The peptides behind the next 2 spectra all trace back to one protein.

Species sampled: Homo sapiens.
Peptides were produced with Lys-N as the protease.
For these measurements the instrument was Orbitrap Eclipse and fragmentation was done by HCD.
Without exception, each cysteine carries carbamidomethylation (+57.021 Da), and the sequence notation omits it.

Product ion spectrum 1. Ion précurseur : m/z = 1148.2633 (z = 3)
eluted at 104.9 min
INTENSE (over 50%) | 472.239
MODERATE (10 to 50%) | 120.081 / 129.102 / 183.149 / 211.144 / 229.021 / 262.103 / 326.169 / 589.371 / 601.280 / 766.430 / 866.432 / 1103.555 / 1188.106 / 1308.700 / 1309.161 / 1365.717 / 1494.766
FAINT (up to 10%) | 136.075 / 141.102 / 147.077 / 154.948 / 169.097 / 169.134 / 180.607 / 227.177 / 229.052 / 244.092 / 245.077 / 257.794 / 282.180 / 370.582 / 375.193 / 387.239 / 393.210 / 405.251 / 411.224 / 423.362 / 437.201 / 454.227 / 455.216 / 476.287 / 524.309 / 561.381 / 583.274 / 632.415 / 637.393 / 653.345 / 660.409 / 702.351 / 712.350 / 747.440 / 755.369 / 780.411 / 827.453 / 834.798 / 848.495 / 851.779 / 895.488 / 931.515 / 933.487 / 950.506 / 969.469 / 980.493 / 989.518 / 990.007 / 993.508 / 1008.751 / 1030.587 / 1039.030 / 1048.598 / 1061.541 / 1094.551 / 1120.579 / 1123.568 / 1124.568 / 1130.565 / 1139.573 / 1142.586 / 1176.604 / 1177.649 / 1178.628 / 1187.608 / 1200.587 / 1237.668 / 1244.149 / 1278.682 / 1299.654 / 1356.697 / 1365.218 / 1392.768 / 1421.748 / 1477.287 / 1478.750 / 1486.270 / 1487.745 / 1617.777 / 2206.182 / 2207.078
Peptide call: KYIAIASTTVETTDPEKEVEPALELLEPIDQ
Est. probability: 0.99
Alternative assignments: none
Annotated peaks: 147.077 (y(1)), 262.103 (y(2)), 375.193 (y(3)), 472.239 (y(4)), 601.280 (y(5)), 827.453 (y(7)), 1237.668 (y(11)), 405.251 (b(3)), 476.287 (b(4)), 589.371 (b(5)), 660.409 (b(6)), 747.440 (b(7)), 848.495 (b(8)), 1048.598 (b(10)), 1177.649 (b(11)), 1278.682 (b(12)), 1494.766 (b(14)), 989.518 (b(18)++), 1039.030 (b(19)++), 1103.555 (b(20)++), 1187.608 (b(22)++), 1244.149 (b(23)++), 1365.218 (b(25)++), 1421.748 (b(26)++), 1486.270 (b(27)++), 244.092 (y(2)-H2O), 245.077 (y(2)-NH3), 454.227 (y(4)-H2O), 455.216 (y(4)-NH3), 583.274 (y(5)-H2O), 1124.568 (y(20)-H2O++), 387.239 (b(3)-H2O), 931.515 (b(9)-H2O), 1030.587 (b(10)-H2O), 980.493 (b(18)-H2O++), 1094.551 (b(20)-H2O++), 1299.654 (b(24)-H2O++), 1356.697 (b(25)-NH3++), 1477.287 (b(27)-H2O++), 561.381 (a(5)), 632.415 (a(6)), 1142.586 (precursor-NH3+++), 141.102 (int. PA-CO), 169.097 (int. PA), 183.149 (int. PI-CO), 211.144 (int. PI), 227.177 (int. LL), 282.180 (int. PAL), 326.169 (int. VEP), 411.224 (int. EPAL), 524.309 (int. PALEL), 637.393 (int. PALELL), 712.350 (int. PEKEVE), 136.075 (imm Y), 1188.106 (b(22)++ iso1), 1365.717 (b(25)++ iso1)

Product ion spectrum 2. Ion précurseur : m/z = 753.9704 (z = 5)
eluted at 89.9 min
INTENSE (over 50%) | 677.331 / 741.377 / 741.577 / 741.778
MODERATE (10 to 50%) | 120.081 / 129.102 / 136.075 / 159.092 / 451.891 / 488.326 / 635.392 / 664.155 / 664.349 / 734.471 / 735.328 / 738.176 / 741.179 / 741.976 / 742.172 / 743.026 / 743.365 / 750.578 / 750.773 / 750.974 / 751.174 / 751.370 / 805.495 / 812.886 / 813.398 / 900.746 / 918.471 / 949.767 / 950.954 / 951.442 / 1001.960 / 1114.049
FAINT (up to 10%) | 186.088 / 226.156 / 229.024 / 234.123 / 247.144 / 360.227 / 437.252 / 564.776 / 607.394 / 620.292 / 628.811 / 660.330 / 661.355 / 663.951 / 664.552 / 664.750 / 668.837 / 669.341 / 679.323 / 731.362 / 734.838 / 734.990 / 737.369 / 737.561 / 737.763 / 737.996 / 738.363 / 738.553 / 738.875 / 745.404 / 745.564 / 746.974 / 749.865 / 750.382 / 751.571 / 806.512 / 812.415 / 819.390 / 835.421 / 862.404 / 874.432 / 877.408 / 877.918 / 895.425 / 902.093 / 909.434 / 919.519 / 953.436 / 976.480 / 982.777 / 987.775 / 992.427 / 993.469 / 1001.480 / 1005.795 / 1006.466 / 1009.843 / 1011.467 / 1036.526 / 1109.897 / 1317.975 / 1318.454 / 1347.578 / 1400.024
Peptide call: KFLVFVANFDENDPKTFEGVDPQTTSMRDVYR
Est. probability: 0.99
Alternative assignments: none
Annotated peaks: 437.252 (y(3)), 564.776 (y(9)++), 628.811 (y(10)++), 677.331 (y(11)++), 451.891 (y(11)+++), 734.838 (y(12)++), 812.886 (y(14)++), 877.408 (y(15)++), 950.954 (y(16)++), 1001.480 (y(17)++), 1114.049 (y(19)++), 743.026 (y(19)+++), 819.390 (y(21)+++), 862.404 (y(22)+++), 900.746 (y(23)+++), 949.767 (y(24)+++), 987.775 (y(25)+++), 1011.467 (y(26)+++), 488.326 (b(4)), 635.392 (b(5)), 734.471 (b(6)), 805.495 (b(7)), 976.480 (b(26)+++), 909.434 (y(7)-NH3), 620.292 (y(10)-NH3++), 874.432 (b(15)-NH3++), 607.394 (a(5)), 750.382 (precursor-H2O^5), 750.578 (precursor-NH3^5), 360.227 (int. FLV), 120.081 (imm F), 136.075 (imm Y), 743.365 (y(19)+++ iso1), 750.773 (precursor-NH3^5 iso1), 750.974 (precursor-NH3^5 iso2), 751.174 (precursor-NH3^5 iso3)

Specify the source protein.
Rab GDP dissociation inhibitor alpha (GDI1, P31150).

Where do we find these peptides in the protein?
KFLVFVANFDENDPKTFEGVDPQTTSMRDVYR (142-173), KYIAIASTTVETTDPEKEVEPALELLEPIDQ (348-378).

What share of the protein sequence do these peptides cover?
The protein has 447 residues and they cover 63 of them (14%).